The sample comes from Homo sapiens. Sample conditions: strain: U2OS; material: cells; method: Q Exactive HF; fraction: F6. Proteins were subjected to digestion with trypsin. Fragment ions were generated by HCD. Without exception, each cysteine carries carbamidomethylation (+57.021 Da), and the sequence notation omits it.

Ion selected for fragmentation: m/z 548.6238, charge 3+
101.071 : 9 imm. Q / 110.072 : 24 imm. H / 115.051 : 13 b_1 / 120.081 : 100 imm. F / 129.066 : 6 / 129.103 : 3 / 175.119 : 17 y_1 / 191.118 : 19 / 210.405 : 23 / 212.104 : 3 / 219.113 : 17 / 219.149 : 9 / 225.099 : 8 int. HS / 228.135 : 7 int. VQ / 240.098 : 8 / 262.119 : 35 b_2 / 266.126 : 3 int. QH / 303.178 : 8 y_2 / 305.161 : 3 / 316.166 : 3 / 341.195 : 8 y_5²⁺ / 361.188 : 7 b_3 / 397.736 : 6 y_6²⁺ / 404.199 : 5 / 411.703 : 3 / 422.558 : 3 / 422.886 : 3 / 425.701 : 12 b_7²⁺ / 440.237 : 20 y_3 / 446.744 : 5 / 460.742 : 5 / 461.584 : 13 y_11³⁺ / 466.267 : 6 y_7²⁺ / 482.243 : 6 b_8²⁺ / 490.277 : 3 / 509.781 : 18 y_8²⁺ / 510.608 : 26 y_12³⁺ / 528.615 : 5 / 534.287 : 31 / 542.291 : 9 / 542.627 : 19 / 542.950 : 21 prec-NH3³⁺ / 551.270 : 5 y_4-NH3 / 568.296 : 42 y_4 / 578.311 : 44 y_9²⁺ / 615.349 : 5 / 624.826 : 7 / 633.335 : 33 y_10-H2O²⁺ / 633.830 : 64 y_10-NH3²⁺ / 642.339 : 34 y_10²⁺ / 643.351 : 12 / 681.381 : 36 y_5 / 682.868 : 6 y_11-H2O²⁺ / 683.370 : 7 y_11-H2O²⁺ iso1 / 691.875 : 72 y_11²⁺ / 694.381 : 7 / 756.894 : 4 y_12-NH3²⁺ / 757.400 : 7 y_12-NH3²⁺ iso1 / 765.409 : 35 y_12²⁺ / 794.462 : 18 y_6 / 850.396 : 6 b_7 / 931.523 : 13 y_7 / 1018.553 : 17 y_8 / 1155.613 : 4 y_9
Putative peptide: [+43.0058]-AFVQHSHLIQHQR (almost certain)
Share of listed intensity explained: 79%; Protein match: Zinc finger protein 250 (ZNF250, P15622); Residues: 431-443; Precursor neutral mass: 1642.850 Da